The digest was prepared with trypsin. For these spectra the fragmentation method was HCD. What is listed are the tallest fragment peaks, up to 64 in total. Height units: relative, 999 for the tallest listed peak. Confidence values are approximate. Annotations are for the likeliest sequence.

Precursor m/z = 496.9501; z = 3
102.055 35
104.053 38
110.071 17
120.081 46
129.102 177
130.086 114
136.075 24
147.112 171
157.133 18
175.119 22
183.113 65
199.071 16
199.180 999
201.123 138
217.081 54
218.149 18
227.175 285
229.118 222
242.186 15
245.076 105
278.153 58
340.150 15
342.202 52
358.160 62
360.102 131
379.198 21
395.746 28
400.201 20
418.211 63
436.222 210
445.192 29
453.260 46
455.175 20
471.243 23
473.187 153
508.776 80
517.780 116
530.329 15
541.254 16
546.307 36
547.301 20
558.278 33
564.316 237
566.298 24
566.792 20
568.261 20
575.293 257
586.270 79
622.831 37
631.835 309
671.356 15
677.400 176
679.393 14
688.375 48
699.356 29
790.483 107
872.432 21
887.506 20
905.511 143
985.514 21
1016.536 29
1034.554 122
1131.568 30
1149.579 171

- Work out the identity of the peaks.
  y1 = 147.112, y2 = 278.153, y3 = 379.198, y4 = 436.222, y5 = 564.316, y6 = 677.400, y7 = 790.483, y7^2 = 395.746, y8 = 905.511, y8^2 = 453.260, y9 = 1034.554, y9^2 = 517.780, y10 = 1149.579, y10^2 = 575.293, y11^2 = 631.835, y12^2 = 688.375, b2 = 227.175, b6 = 699.356, y1-H2O = 129.102, y1-NH3 = 130.086, y4-H2O = 418.211, y5-H2O = 546.307, y8-H2O = 887.506, y9-H2O = 1016.536, y9-H2O^2 = 508.776, y10-H2O = 1131.568, y11-H2O^2 = 622.831, a2 = 199.180, a6 = 671.356, internal LD-CO = 201.123, internal DE-CO = 217.081, internal LD = 229.118, internal IK = 242.186, internal DE = 245.076, internal LDE-H2O = 340.150, internal LLD = 342.202, internal LDE = 358.160, internal DED = 360.102, internal LLDE = 471.243, internal LDED = 473.187, imm E = 102.055, imm M = 104.053

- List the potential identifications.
  LLLDEDLIKGTMK
Chance of being right: 0.99

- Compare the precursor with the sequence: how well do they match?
  Using the theoretical m/z of 496.9496, one obtains an error of +1.0 ppm.